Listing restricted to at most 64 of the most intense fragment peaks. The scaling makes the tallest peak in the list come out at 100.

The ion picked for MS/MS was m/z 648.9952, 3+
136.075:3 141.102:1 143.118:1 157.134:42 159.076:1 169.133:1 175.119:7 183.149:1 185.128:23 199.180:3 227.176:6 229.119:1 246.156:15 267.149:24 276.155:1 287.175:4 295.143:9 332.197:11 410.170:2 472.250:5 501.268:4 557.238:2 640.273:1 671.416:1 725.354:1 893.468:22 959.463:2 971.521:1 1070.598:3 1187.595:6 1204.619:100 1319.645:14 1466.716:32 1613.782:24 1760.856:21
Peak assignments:
| m/z | ion |
|---|---|
| 175.119 | y1 |
| 246.156 | y2 |
| 472.250 | y4 |
| 893.468 | y7 |
| 1204.619 | y10 |
| 1319.645 | y11 |
| 1466.716 | y12 |
| 1613.782 | y13 |
| 1760.856 | y14 |
| 185.128 | b2 |
| 332.197 | b3 |
| 1187.595 | y10-NH3 |
| 725.354 | y12-NH3(2+) |
| 157.134 | a2 |
| 267.149 | int(FF-CO) |
| 295.143 | int(FF) |
| 410.170 | int(FFD) |
| 557.238 | int(FFFD) |
Peptide call: AIFFFDPVDQHRPEAR [firm, 99%]
Elemental formula: C90H129N25O24; Error: -0.2 ppm; Bond coverage: 9 of 15; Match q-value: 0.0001; Protein's organism: Nitrososphaera viennensis; Measured neutral mass: 1943.964 Da

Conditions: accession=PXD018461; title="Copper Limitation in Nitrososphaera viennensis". The sample was obtained from Nitrososphaera viennensis EN76. Experimental condition: strain: EN76; material: cells; treatment: copper limitation (TETA chelator); time: 13 days; extract: TRIzol protein extract. Proteins were cut into peptides with trypsin. Acquisition was done on Q Exactive Plus. Peaks come from MaxQuant's processed lists, in which most multiply charged fragments are given as 1+.